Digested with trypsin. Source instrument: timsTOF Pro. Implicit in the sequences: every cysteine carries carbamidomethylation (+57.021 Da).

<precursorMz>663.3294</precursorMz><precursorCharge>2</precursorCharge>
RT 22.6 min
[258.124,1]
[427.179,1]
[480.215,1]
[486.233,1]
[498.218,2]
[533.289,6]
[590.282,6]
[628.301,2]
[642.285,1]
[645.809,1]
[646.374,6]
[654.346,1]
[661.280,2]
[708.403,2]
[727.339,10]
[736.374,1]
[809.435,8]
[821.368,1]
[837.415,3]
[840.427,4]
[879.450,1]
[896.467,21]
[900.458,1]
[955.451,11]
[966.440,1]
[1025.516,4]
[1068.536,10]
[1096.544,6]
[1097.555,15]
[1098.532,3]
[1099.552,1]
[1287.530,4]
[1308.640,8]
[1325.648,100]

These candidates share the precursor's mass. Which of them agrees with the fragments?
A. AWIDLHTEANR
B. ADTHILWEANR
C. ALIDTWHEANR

Choice A, AWIDLHTEANR. b and y ions matched to peaks: 9 for A, 1 for B and 1 for C.

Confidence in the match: high, 99%
Assigned peaks: p 1325.648, y8 955.451, y9 1068.536, y6 727.339, y5 590.282, y7 840.427, b7 837.415, b6 736.374, b2 258.124, b4 486.233
Probably co-isolated: EVAESYLGETVK [z=2] - y5 533.289, y6 646.374, y7 809.435, y8 896.467, y10 1096.544